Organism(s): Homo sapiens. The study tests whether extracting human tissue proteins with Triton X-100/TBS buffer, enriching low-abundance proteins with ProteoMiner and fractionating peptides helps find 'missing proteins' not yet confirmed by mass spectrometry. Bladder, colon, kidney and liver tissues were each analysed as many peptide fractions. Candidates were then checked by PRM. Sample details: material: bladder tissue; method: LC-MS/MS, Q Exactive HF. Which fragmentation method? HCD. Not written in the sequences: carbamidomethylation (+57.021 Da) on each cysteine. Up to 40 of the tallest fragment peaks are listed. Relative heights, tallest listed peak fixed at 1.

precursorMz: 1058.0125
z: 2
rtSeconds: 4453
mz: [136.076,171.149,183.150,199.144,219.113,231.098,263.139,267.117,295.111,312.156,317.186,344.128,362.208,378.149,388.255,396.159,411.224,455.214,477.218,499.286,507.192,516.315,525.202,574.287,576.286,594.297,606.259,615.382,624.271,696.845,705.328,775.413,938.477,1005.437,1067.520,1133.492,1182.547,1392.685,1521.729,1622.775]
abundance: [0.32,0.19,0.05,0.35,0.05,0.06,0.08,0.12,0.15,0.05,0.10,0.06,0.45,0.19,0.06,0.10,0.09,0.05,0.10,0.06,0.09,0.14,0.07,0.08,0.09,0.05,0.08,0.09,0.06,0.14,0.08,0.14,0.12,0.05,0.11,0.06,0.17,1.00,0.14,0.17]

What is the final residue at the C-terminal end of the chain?
The residue is lysine (K).

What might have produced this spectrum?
{"VVYMTEPIDEYCVQQLK": "secure, 99%"}

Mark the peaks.
1392.69 y11 | 362.21 b3 | 199.14 b2 | 136.08 imm Y | 171.15 a2 | 378.15 int(YMT-H2O) | 1182.55 y9 | 1622.78 y13 | 295.11 int(YM) | 696.85 y11++ | 775.41 y6 | 1521.73 y12 | 516.32 y4 | 267.12 int(YM-CO) | 938.48 y7 | 1067.52 y8 | 396.16 int(YMT) | 615.38 y5 | 576.29 b5-H2O | 263.14 int(VY) | 705.33 b6-H2O | 525.20 int(YMTE) | 388.26 y3 | 499.29 y4-NH3 | 231.10 int(TE) | 455.21 int(EPID) | 594.30 b5

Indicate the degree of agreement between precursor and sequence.
m/z calculated: 1058.0105. Resulting error: +1.9 ppm.

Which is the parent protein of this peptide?
Heat shock protein HSP 90-beta (HSP90AB1, P08238), residues 510 to 526; it is shared, with other genes numbering 1.

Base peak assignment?
The peak at m/z 1392.685 is assigned to y11, which represents the last 11 residues (PIDEYCVQQLK), charge 1+.